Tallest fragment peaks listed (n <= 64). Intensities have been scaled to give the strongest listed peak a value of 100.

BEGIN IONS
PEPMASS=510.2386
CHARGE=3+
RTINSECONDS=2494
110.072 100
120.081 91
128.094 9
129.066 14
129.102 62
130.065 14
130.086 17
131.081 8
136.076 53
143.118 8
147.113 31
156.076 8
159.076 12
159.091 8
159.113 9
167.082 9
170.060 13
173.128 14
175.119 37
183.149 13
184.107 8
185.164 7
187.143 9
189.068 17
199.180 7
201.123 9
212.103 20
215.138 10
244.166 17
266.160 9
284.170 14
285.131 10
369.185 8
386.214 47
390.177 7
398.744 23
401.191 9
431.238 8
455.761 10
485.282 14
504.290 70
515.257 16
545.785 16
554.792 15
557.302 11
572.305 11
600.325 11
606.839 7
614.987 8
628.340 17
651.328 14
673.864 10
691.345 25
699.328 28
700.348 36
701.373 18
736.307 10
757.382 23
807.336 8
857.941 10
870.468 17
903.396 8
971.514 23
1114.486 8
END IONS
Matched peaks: 147.113 -> y1, 284.170 -> y2, 431.238 -> y3, 651.328 -> y5, 699.328 -> y12++, 189.068 -> b2, 736.307 -> b6, 807.336 -> b7, 129.102 -> y1-H2O, 130.086 -> y1-NH3, 266.160 -> y2-H2O, 110.072 -> imm H, 120.081 -> imm F, 136.076 -> imm Y
Proposed peptide: MGFRDEAAGYFHK
Confidence: confident, 99%
Mods: none | Theoretical neutral mass: 1527.6929 Da | Explained intensity: 38% | Backbone bonds with an ion: 8 of 12 | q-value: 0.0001 | Protein: Protein arginine N-methyltransferase 9 (PRMT9, Q6P2P2) | Organism: Homo sapiens | Residues the ladder does not order: F3-E6, G9-Y10
Looks chimeric with: MGAYHTIELEPNR [z=3] - 175.119 -> y1, 386.214 -> y3, 515.257 -> y4, 628.340 -> y5, 757.382 -> y6, 870.468 -> y7, 903.396 -> b8, 971.514 -> y8

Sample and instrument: The origin of the sample is Homo sapiens. Sample details: strain: HEK293; material: cell lysate; extract: GFP-Trap affinity pull-down. The sample was digested using trypsin. Spectra were recorded on Q Exactive HF-X using HCD fragmentation.